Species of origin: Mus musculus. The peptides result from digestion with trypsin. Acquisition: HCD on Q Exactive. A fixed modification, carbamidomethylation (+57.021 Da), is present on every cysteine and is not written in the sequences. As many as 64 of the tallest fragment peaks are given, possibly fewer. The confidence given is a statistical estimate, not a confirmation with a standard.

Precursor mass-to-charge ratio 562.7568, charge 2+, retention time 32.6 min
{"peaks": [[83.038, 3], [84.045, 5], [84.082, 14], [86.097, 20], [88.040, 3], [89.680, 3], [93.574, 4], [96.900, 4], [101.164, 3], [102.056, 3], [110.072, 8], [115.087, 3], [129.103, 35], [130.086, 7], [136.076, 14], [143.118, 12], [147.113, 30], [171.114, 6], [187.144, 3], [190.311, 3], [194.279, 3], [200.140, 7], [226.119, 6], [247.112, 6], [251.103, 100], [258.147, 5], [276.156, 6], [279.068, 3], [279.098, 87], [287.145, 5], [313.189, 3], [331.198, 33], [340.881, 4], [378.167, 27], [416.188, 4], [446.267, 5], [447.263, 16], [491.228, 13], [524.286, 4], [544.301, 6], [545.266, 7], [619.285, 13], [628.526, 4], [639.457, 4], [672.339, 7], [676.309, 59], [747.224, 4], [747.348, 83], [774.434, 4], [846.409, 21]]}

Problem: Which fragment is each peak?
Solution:
147.113 → y1
331.198 → y3
491.228 → y4
619.285 → y6
676.309 → y7
747.348 → y8
846.409 → y9
279.098 → b2
378.167 → b3
129.103 → y1-H2O
130.086 → y1-NH3
313.189 → y3-H2O
88.040 → a1
251.103 → a2
143.118 → VA-CO internal
171.114 → VA internal
84.082 → imm. K-NH3
136.076 → imm. Y

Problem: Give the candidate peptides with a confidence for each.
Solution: DYVAGGACPSK (confidence 0.99)

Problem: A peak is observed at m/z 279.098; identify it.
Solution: m/z 279.098 is b2: the first 2 residues (DY), charge 1+.

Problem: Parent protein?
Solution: Retinol dehydrogenase 13 (Rdh13, Q8CEE7), residues 23 to 33.

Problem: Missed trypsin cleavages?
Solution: Zero missed sites.

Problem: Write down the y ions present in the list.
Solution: y1, y3, y4, y6, y7, y8 and y9.